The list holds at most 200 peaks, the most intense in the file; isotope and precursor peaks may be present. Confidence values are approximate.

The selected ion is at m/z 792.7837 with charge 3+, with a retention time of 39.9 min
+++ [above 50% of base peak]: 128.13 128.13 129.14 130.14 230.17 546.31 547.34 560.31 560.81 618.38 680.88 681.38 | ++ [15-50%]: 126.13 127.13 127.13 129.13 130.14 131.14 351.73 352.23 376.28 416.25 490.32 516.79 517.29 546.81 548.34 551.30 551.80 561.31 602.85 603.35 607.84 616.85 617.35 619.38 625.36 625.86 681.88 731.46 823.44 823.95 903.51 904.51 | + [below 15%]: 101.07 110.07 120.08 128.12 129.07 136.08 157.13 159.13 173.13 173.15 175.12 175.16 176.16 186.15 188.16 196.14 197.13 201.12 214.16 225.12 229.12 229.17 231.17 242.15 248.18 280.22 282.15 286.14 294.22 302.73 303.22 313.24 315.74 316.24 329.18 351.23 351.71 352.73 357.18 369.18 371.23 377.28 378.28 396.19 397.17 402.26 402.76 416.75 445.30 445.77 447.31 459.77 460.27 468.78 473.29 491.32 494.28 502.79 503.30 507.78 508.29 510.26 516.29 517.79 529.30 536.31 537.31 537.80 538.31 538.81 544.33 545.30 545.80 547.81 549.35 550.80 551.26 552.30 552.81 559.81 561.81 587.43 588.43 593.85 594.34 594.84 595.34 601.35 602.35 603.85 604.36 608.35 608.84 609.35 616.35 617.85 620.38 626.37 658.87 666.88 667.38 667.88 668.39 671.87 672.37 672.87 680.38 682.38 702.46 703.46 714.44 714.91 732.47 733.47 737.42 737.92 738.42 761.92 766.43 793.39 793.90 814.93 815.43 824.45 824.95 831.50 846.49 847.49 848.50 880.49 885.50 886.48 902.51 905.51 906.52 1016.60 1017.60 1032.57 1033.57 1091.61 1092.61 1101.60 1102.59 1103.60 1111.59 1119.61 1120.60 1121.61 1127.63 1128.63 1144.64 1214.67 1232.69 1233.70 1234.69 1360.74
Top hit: (tmt)-K(tmt)DESNSIQLGDLAGNK(tmt) (confident)
Mods: a TMT 6/10/11-plex tag on the N-terminus, a TMT 6/10/11-plex tag on K1 and a TMT 6/10/11-plex tag on K16 | Molecular formula: C93[13C]12H177N24[15N]3O34 | Calculated mass: 2375.3265 Da | Mass error: +1.2 ppm | Explained intensity: 81% | Bonds covered: 15 of 15 | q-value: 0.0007 | Order not fixed by the main ion series: none
Labelled peaks: 101.07 is imm(Q), 126.13 is reporter ion, 127.13 is reporter ion, 127.13 is reporter ion, 128.12 is reporter ion, 128.13 is reporter ion, 128.13 is reporter ion, 129.07 is int. AG, 129.13 is reporter ion, 129.14 is reporter ion, 130.14 is reporter ion, 130.14 is reporter ion, 131.14 is reporter ion, 173.13 is int. SI-CO, 201.12 is int. SI, 214.16 is int. IQ-CO, 229.12 is int. DL, 230.17 is intact tag, 231.17 is intact tag isotope, 242.15 is int. IQ, 286.14 is int. LGD, 294.22 is b1++, 329.18 is int. SIQ, 351.73 is b2++, 352.23 is b2++ isotope, 352.73 is b2++ 2nd isotope, 357.18 is int. GDLA, 376.28 is y1, 377.28 is y1 isotope, 378.28 is y1 2nd isotope, 416.25 is b3++, 416.75 is b3++ isotope, 459.77 is b4++, 460.27 is b4++ isotope, 473.29 is y2-NH3, 490.32 is y2, 491.32 is y2 isotope, 507.78 is b5-H2O++, 508.29 is b5-H2O++ isotope, 516.79 is b5++, 517.29 is b5++ isotope, 517.79 is b5++ 2nd isotope, 547.34 is y3, 548.34 is y3 isotope, 549.35 is y3 2nd isotope, 551.30 is b6-H2O++, 551.80 is b6-H2O++ isotope, 552.30 is b6-H2O++ 2nd isotope, 552.81 is b6-H2O++ 3rd isotope, 560.31 is b6++, 560.81 is b6++ isotope, 561.31 is b6++ 2nd isotope, 561.81 is b6++ 3rd isotope, 587.43 is b1, 588.43 is b1 isotope, 601.35 is y4-NH3, 602.35 is y4-NH3 isotope, 607.84 is b7-H2O++, 608.35 is b7-H2O++ isotope, 608.84 is b7-H2O++ 2nd isotope, 609.35 is b7-H2O++ 3rd isotope, 616.85 is b7++, 617.35 is b7++ isotope, 617.85 is b7++ 2nd isotope, 618.38 is y4, 619.38 is y4 isotope, 620.38 is y4 2nd isotope, 671.87 is b8-H2O++, 672.37 is b8-NH3++, 672.87 is b8-NH3++ isotope, 680.88 is b8++, 681.38 is b8++ isotope, 681.88 is b8++ 2nd isotope, 682.38 is b8++ 3rd isotope, 702.46 is b2, 703.46 is b2 isotope, 714.44 is y5-NH3, 731.46 is y5, 732.47 is y5 isotope, 733.47 is y5 2nd isotope, 737.42 is b9++, 737.92 is b9++ isotope, 738.42 is b9++ 2nd isotope, 814.93 is b11-NH3++, 815.43 is b11-NH3++ isotope, 823.44 is b11++, 823.95 is b11++ isotope, 824.45 is b11++ 2nd isotope, 824.95 is b11++ 3rd isotope, 831.50 is b3, 846.49 is y6, 847.49 is y6 isotope, 848.50 is y6 2nd isotope, 885.50 is y7-H2O, 886.48 is y7-NH3, 903.51 is y7, 904.51 is y7 isotope, 905.51 is y7 2nd isotope, 906.52 is y7 3rd isotope, 1016.60 is y8, 1017.60 is y8 isotope, 1032.57 is b5, 1033.57 is b5 isotope, 1091.61 is a6, 1092.61 is a6 isotope, 1101.60 is b6-H2O, 1102.59 is b6-H2O isotope, 1103.60 is b6-H2O 2nd isotope, 1119.61 is b6, 1120.60 is b6 isotope, 1121.61 is b6 2nd isotope, 1127.63 is y9-NH3, 1128.63 is y9-NH3 isotope, 1214.67 is b7-H2O, 1232.69 is b7, 1233.70 is b7 isotope, 1234.69 is b7 2nd isotope, 1360.74 is b8

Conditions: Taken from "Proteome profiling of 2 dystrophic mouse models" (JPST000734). Species sampled: Mus musculus. Conditions of this sample: strain: C57BL/6 background; material: tibialis anterior muscle; health: mixed: healthy and Duchenne muscular dystrophy models; time: 80 weeks of age; multiplexed genotypes: wild type, mdx, mdx52 (3 mice each); fraction: IEF fraction 47. Proteolysis was carried out with trypsin. Fragmentation was carried out by HCD, with Q Exactive as the instrument.